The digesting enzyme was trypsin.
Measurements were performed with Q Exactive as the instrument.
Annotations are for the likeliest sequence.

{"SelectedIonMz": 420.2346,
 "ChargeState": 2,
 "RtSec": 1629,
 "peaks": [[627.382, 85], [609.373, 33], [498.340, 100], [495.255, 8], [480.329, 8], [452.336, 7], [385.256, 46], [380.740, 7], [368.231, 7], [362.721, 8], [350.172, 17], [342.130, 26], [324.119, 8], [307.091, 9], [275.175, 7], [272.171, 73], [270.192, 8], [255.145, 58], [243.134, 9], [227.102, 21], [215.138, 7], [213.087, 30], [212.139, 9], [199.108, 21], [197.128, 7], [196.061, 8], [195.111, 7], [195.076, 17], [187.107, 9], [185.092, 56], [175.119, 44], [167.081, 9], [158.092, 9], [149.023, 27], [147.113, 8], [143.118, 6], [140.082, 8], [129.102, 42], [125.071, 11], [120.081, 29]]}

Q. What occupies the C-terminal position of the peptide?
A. R (arginine).

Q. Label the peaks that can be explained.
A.
175.12 y1
272.17 y2
385.26 y3
498.34 y4
627.38 y5
362.72 y6++
213.09 b2
342.13 b3
158.09 y1-NH3
255.15 y2-NH3
368.23 y3-NH3
480.33 y4-H2O
609.37 y5-H2O
195.08 b2-H2O
324.12 b3-H2O
185.09 a2
199.11 int. PE-CO
215.14 int. EL-CO
227.10 int. PE
243.13 int. EL

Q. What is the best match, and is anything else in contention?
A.
  DPELLPR 99%

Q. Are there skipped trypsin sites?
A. Zero missed sites.

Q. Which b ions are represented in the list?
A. b2 and b3.

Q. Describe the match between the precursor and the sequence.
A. The calculated m/z equals 420.2347; accordingly, the error equals -0.3 ppm.

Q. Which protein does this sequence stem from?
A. Acetyl-CoA synthetase-like protein (CC77DRAFT_929082, A0A177DX01, Alternaria alternata), residues 193 to 199; it is shared, with other genes numbering 1.